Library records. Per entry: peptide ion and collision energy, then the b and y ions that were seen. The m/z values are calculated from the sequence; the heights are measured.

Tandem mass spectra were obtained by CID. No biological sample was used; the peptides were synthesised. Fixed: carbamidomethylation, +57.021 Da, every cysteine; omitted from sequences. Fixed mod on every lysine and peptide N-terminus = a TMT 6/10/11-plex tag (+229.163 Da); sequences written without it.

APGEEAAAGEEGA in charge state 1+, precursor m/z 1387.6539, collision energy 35
- 455.2816/2 [b3]
- 533.2202/3 [y6]
- 584.3242/19 [b4]
- 604.2573/3 [y7]
- 675.2944/5 [y8]
- 713.3668/36 [b5]
- 784.4039/39 [b6]
- 804.3370/2 [y9]
- 855.4410/60 [b7]
- 926.4781/55 [b8]
- 933.3796/1 [y10]
- 983.4995/26 [b9]
- 1087.4539/100 [y12]
- 1112.5421/61 [b10]
- 1241.5847/87 [b11]
- 1298.6062/29 [b12]

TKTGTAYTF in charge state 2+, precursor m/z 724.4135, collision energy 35
- 267.1339/2 [y2]
- 331.2179/2 [b1]
- 423.7761/3 [b4(2+)]
- 430.1973/1 [y3]
- 474.2999/16 [b5(2+)]
- 501.2344/5 [y4]
- 509.8185/56 [b6(2+)]
- 559.3082/4 [y8(2+)]
- 591.3502/100 [b7(2+)]
- 641.8740/88 [b8(2+)]
- 688.4758/4 [b2]
- 789.5234/2 [b3]
- 846.5449/2 [b4]
- 947.5926/3 [b5]
- 1018.6297/8 [b6]
- 1117.6091/3 [y8]
- 1181.6930/7 [b7]

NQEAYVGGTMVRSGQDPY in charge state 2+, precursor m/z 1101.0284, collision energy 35
- 601.3143/2 [b3]
- 672.3514/2 [b4]
- 768.3955/1 [b12(2+)]
- 822.3741/1 [y7]
- 835.4147/3 [b5]
- 904.4515/2 [b15(2+)]
- 934.4832/4 [b6]
- 961.9650/100 [b16(2+)]
- 991.5046/1 [b7]
- 1010.4914/5 [b17(2+)]
- 1267.5736/2 [y12]
- 1366.6420/1 [y13]

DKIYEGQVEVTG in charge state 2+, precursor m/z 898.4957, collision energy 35
- 345.1971/4 [b1]
- 582.8369/1 [b6(2+)]
- 646.8661/36 [b7(2+)]
- 696.4004/37 [b8(2+)]
- 702.4550/2 [b2]
- 760.9217/100 [b9(2+)]
- 810.4559/84 [b10(2+)]
- 815.5391/4 [b3]
- 860.9797/15 [b11(2+)]
- 978.6024/4 [b4]
- 1107.6450/7 [b5]
- 1164.6665/2 [b6]
- 1292.7251/4 [b7]
- 1391.7935/4 [b8]
- 1451.7943/3 [y11]
- 1520.8361/2 [b9]

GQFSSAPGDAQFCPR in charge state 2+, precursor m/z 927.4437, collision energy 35
- 287.1917/2 [b1]
- 415.2502/9 [b2]
- 432.2024/2 [y3]
- 562.3187/9 [b3]
- 579.2708/2 [y4]
- 649.3507/10 [b4]
- 707.3293/3 [y5]
- 736.3827/21 [b5]
- 778.3665/100 [y6]
- 807.4199/38 [b6]
- 893.3934/2 [y7]
- 904.4726/1 [b7]
- 950.4149/2 [y8]
- 961.4941/1 [b8]
- 1047.4677/46 [y9]
- 1076.5210/68 [b9]
- 1118.5048/10 [y10]
- 1147.5581/3 [b10]
- 1205.5367/9 [y11]
- 1275.6167/5 [b11]
- 1292.5688/11 [y12]
- 1422.6851/5 [b12]
- 1439.6372/7 [y13]
- 1567.6958/1 [y14]
- 1582.7157/3 [b13]

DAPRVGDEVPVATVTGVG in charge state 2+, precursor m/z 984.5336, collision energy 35
- 345.1971/10 [b1]
- 416.2343/2 [b2]
- 533.2930/1 [y6]
- 584.8116/4 [b9(2+)]
- 633.3380/4 [b10(2+)]
- 669.3881/3 [b4]
- 682.8722/10 [b11(2+)]
- 718.3907/20 [b12(2+)]
- 768.4565/23 [b5]
- 800.4512/8 [y9]
- 818.4488/38 [b14(2+)]
- 825.4780/2 [b6]
- 868.9727/41 [b15(2+)]
- 897.4834/85 [b16(2+)]
- 899.5197/3 [y10]
- 940.5049/30 [b7]
- 947.0176/100 [b17(2+)]
- 1069.5476/12 [b8]
- 1168.6160/28 [b9]
- 1364.7372/8 [b11]
- 1435.7743/7 [b12]
- 1536.8219/4 [b13]
- 1552.8330/4 [y16]
- 1623.8701/14 [y17]
- 1635.8904/3 [b14]

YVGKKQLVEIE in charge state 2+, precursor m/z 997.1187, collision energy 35
- 393.2336/3 [b1]
- 492.3019/2 [b2]
- 632.4232/4 [b5(2+)]
- 696.4525/16 [b6(2+)]
- 751.4713/1 [y9(2+)]
- 752.9946/23 [b7(2+)]
- 801.0056/3 [y10(2+)]
- 802.5287/25 [b8(2+)]
- 867.0500/100 [b9(2+)]
- 906.5813/2 [b4]
- 923.5921/43 [b10(2+)]
- 1087.6560/2 [y7]
- 1263.8392/1 [b5]
- 1501.9354/4 [y9]
- 1601.0038/2 [y10]

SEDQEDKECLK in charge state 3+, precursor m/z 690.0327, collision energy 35
- 317.2022/2 [b1]
- 376.2757/10 [y1]
- 446.2448/6 [b2]
- 489.3598/6 [y2]
- 561.2718/35 [b3]
- 568.3491/100 [y5(2+)]
- 625.8625/15 [y6(2+)]
- 645.8325/5 [b7(2+)]
- 649.3904/11 [y3]
- 710.3538/10 [b8(2+)]
- 754.4131/36 [y8(2+)]
- 778.4330/3 [y4]
- 790.3691/8 [b9(2+)]
- 811.9266/9 [y9(2+)]
- 818.3729/5 [b5]
- 846.9112/5 [b10(2+)]
- 876.4479/4 [y10(2+)]
- 933.3999/34 [b6]

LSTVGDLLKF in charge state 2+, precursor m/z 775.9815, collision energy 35
- 343.2543/17 [b1]
- 430.2863/10 [b2]
- 523.3442/23 [y2]
- 531.3340/18 [b3]
- 630.4024/17 [b4]
- 636.4282/12 [y3]
- 687.4238/7 [b5]
- 693.4421/100 [b9(2+)]
- 749.5123/70 [y4]
- 802.4508/74 [b6]
- 864.5392/8 [y5]
- 915.5349/15 [b7]
- 921.5607/36 [y6]
- 1020.6291/13 [y7]
- 1028.6189/16 [b8]
- 1121.6768/10 [y8]
- 1208.7089/26 [y9]

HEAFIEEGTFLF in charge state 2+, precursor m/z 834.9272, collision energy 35
- 478.7556/8 [b6(2+)]
- 496.2717/3 [b2]
- 543.2769/22 [b7(2+)]
- 567.3088/5 [b3]
- 571.7876/35 [b8(2+)]
- 622.3115/62 [b9(2+)]
- 695.8456/84 [b10(2+)]
- 713.3505/8 [y6]
- 714.3773/24 [b4]
- 752.3877/100 [b11(2+)]
- 827.4613/8 [b5]
- 842.3931/3 [y7]
- 955.4771/3 [y8]
- 956.5039/30 [b6]
- 1085.5465/22 [b7]
- 1142.5680/8 [b8]
- 1243.6156/16 [b9]
- 1390.6841/5 [b10]

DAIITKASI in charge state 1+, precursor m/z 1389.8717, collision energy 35
- 416.2343/5 [b2]
- 529.3184/13 [b3]
- 642.4024/17 [b4]
- 647.4290/11 [y4]
- 743.4501/11 [b5]
- 748.4766/25 [y5]
- 861.5607/21 [y6]
- 974.6448/6 [y7]
- 1045.6819/87 [y8]
- 1100.7080/77 [b6]
- 1171.7451/100 [b7]
- 1258.7771/49 [b8]